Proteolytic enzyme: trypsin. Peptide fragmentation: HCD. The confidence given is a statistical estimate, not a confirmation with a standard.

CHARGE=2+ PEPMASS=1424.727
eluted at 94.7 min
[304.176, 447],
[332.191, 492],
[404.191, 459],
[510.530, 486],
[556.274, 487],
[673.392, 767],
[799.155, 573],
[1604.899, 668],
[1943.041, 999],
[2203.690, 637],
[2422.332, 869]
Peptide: FQQC[+57.0215]PSTGPGPSPLLQYFGILLDQGK
Estimated confidence: about even, 60%
Assignments: 332.19 = y3; 404.19 = b3; 673.39 = y6; 1604.90 = y14; 1943.04 = y18